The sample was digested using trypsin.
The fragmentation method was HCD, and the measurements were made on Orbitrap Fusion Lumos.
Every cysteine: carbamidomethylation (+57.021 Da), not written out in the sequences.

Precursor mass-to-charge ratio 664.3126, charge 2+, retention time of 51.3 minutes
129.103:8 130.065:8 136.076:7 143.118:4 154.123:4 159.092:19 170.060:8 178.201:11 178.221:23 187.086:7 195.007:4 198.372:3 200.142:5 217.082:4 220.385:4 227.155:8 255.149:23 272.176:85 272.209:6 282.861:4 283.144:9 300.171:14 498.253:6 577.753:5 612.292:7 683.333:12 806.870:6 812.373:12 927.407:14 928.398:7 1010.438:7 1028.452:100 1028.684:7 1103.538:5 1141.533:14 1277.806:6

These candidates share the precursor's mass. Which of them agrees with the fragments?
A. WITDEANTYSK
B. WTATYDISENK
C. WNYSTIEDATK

A, WITDEANTYSK. The matched b and y ions number 8 for A, 1 for B and 1 for C.

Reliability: confident
Explained peaks: y9 at 1028.452, a2 at 272.176, immonium W at 159.092, b2 at 300.171, y10 at 1141.533, y8 at 927.407, y7 at 812.373, y6 at 683.333, y1-H2O at 129.103, y5 at 612.292, y9-H2O at 1010.438, immonium Y at 136.076, y4 at 498.253, internal TD at 217.082